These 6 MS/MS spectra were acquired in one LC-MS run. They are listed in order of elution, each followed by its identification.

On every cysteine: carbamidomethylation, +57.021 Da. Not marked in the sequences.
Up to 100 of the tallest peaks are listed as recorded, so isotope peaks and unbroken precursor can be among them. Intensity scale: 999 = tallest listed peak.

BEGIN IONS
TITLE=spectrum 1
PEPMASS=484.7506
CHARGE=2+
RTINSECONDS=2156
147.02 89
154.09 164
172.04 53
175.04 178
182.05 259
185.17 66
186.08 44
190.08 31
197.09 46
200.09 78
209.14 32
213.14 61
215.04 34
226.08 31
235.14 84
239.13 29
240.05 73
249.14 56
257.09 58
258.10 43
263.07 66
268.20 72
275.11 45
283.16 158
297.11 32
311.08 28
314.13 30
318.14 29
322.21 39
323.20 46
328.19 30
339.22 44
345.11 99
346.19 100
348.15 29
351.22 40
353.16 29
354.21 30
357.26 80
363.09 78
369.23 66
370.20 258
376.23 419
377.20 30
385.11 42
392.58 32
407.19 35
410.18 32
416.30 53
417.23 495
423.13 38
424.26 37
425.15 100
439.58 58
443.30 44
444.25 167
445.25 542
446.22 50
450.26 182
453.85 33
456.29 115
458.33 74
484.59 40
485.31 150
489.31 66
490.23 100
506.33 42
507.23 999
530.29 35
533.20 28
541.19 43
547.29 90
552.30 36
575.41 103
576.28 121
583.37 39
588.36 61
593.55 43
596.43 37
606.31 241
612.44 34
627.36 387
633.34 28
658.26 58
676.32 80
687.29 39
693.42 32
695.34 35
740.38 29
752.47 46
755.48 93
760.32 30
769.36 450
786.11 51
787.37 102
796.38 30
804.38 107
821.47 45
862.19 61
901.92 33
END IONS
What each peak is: 147.02 [y1], 275.11 [y2], 376.23 [y3], 507.23 [y4], 606.31 [y5], 769.36 [y6], 200.09 [b2], 363.09 [b3], 489.31 [y4-18], 490.23 [y4-17], 588.36 [y5-18], 182.05 [b2-18], 345.11 [b3-18], 346.19 [b3-17], 444.25 [b4-18], 445.25 [b4-17], 576.28 [b5-17], 676.32 [b6-18], 804.38 [b7-18], 172.04 [a2], 377.20 [y3 isotope], 446.22 [b4-17 isotope]
Peptide call: QAYVMTQK
Estimated confidence: 0.99
Alternatives: none
Neutral mass: 967.487 Da

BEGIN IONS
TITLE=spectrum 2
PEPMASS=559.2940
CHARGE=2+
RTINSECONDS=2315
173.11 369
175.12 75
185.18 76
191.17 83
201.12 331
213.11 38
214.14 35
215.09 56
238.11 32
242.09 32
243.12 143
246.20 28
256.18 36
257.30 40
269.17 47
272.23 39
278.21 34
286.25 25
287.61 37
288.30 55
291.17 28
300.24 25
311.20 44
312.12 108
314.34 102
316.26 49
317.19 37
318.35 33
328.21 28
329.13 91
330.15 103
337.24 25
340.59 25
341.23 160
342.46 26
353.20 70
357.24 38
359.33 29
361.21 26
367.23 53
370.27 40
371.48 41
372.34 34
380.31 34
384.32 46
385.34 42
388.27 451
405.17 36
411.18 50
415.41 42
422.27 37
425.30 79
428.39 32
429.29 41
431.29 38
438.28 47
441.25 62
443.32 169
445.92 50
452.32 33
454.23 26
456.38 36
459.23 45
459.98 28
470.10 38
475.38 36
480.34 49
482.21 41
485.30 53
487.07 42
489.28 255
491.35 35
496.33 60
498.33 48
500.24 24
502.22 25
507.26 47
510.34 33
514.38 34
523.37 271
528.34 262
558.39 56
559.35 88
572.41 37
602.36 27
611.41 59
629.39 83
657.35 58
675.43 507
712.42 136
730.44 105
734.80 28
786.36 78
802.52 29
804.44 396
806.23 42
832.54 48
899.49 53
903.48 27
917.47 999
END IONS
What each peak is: 291.17 [y3], 388.27 [y4], 489.28 [y5], 675.43 [y7], 804.44 [y8], 917.47 [y9], 201.12 [b2], 314.34 [b3], 443.32 [b4], 572.41 [b5], 629.39 [b6], 730.44 [b7], 370.27 [y4-18], 528.34 [y6-18], 657.35 [y7-18], 899.49 [y9-18], 425.30 [b4-18], 611.41 [b6-18], 712.42 [b7-18], 173.11 [a2], 286.25 [a3]
Peptide call: TVIEEGTPSGK
Estimated confidence: 0.99
Alternatives: none
Neutral mass: 1116.573 Da

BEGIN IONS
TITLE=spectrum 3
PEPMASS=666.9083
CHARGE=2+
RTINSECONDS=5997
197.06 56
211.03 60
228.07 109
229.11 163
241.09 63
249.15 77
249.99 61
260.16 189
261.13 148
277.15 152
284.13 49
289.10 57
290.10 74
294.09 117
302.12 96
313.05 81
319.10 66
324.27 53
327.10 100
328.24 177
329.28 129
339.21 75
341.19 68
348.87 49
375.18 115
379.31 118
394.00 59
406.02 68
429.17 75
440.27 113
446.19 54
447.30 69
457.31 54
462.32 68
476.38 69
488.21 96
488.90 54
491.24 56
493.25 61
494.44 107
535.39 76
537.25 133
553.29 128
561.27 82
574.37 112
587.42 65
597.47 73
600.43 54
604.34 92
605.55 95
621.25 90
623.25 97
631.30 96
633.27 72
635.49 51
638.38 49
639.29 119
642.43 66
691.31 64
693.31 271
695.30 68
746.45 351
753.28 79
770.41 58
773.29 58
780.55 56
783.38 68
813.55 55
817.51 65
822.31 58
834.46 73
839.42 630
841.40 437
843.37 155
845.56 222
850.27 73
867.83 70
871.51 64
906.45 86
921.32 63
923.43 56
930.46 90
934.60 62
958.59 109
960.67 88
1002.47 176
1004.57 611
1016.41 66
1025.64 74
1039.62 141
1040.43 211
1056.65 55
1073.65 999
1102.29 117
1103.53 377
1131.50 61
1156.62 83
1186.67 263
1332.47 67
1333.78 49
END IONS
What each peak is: 260.16 [y2], 375.18 [y3], 488.21 [y4], 587.42 [y5], 813.55 [y7], 1039.62 [y9], 294.09 [b2], 633.27 [b5], 746.45 [b6], 845.56 [b7], 958.59 [b8], 1073.65 [b9], 537.25 [b9^2], 1186.67 [b10], 277.15 [b2-17], 1056.65 [b9-17], 817.51 [a7]
Peptide call: HRPEIIVIDLK
Estimated confidence: 0.99
Alternatives: none
Neutral mass: 1331.802 Da

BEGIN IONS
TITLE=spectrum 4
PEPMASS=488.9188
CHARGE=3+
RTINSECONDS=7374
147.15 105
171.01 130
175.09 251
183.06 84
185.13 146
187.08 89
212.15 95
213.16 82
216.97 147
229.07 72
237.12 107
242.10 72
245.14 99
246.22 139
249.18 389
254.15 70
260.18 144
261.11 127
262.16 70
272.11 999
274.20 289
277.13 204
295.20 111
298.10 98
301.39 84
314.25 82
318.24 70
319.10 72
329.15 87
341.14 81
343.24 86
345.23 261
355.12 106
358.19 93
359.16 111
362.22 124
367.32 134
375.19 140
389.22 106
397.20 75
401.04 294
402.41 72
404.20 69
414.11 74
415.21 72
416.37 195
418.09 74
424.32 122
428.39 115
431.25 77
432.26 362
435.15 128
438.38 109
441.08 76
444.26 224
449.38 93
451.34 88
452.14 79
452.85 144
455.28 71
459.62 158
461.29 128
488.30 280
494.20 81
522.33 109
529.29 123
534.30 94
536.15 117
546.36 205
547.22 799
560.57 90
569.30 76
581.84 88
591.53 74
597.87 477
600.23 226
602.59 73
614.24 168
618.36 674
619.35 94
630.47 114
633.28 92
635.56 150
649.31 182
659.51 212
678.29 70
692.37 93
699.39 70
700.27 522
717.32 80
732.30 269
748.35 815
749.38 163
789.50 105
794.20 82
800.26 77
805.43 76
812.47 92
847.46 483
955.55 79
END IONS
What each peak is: 175.09 [y1], 274.20 [y2], 345.23 [y3], 432.26 [y4], 547.22 [y5], 618.36 [y6], 717.32 [y7], 359.16 [y7^2], 272.11 [b3], 435.15 [b4], 534.30 [b5], 649.31 [b6], 748.35 [b7], 847.46 [b8], 424.32 [b8^2], 529.29 [y5-18], 699.39 [y7-18], 254.15 [b3-18], 619.35 [y6 isotope], 749.38 [b7 isotope]
Peptide call: VGDYVDVVADSAVR
Estimated confidence: 0.99
Alternatives: none
Neutral mass: 1463.735 Da

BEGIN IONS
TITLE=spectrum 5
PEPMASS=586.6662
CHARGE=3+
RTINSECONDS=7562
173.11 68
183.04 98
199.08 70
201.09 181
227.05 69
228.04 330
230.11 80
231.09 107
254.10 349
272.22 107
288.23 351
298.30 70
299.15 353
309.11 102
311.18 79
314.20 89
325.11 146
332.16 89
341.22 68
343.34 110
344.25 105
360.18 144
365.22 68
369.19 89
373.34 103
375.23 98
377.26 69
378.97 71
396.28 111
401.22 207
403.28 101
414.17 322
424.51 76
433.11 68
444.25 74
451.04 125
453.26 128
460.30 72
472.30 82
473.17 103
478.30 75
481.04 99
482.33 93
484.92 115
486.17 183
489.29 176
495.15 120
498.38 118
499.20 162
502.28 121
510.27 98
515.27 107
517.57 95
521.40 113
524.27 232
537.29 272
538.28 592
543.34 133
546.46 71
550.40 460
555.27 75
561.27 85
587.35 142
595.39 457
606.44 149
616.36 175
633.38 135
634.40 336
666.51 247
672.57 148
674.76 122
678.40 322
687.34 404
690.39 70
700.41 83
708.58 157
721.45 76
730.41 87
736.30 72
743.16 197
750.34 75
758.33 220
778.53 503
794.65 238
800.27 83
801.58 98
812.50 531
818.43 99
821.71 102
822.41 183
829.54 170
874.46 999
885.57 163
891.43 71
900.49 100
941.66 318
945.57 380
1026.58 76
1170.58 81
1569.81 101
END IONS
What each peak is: 288.23 [y2], 401.22 [y3], 498.38 [y4], 595.39 [y5], 298.30 [y5^2], 666.51 [y6], 900.49 [y8], 451.04 [y8^2], 616.36 [y11^2], 708.58 [y13^2], 794.65 [y15^2], 272.22 [b3], 343.34 [b4], 414.17 [b5], 721.45 [b8], 945.57 [b10], 473.17 [b10^2], 736.30 [b15^2], 254.10 [b3-18], 325.11 [b4-18], 396.28 [b5-18]
Peptide call: GITAAIGHHSFAPPLLR
Estimated confidence: 0.99
Alternatives: none
Neutral mass: 1756.977 Da

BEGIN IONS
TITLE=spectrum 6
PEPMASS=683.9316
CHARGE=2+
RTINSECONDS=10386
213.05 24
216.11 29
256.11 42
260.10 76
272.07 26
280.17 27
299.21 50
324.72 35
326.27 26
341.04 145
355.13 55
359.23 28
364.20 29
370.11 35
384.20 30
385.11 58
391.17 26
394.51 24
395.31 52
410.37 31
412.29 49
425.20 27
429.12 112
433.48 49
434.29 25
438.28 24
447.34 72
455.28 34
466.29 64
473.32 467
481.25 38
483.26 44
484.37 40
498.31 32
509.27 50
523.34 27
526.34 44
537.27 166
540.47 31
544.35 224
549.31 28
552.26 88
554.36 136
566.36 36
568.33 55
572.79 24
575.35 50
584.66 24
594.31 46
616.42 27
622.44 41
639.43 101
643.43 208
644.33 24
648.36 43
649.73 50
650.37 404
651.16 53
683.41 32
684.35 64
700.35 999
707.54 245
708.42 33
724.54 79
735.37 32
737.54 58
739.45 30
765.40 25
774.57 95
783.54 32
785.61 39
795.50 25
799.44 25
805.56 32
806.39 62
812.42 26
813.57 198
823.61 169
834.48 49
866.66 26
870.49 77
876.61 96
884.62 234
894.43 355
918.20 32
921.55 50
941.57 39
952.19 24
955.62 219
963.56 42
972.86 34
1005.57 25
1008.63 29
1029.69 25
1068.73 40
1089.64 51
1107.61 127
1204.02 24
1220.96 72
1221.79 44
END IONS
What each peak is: 260.10 [y2], 359.23 [y3], 473.32 [y4], 544.35 [y5], 643.43 [y6], 700.35 [y7], 813.57 [y8], 884.62 [y9], 955.62 [y10], 1068.73 [y11], 299.21 [b3], 412.29 [b4], 483.26 [b5], 554.36 [b6], 724.54 [b8], 823.61 [b9], 894.43 [b10], 1008.63 [b11], 1107.61 [b12], 395.31 [b4-17], 466.29 [b5-17], 537.27 [b6-17], 650.37 [b7-17], 707.54 [b8-17], 805.56 [b9-18], 876.61 [b10-18], 1089.64 [b12-18], 384.20 [a4], 644.33 [y6 isotope], 708.42 [b8-17 isotope]
Peptide call: ANILAALGVANVLK
Estimated confidence: 0.99
Alternatives: none
Neutral mass: 1365.849 Da

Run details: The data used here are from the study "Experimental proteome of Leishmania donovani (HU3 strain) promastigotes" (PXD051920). The sample material stems from Leishmania donovani. Mid-log promastigotes lysed in SDS/urea buffer; S-Trap trypsin digestion or short-run SDS-PAGE in-gel digestion with trypsin or chymotrypsin; C18 desalting; nanoLC (180 min gradient, C18) on LTQ-Orbitrap Velos Pro, top-20 DDA with dynamic exclusion. Recorded for this sample: strain: HU3; material: promastigote cells; time: mid-logarithmic growth phase; medium: RPMI with 10% fetal bovine serum and hemin. The proteins were cleaved with trypsin. MS instrument: LTQ Orbitrap Velos. MS2 resolution: low (0.5 m/z tolerance).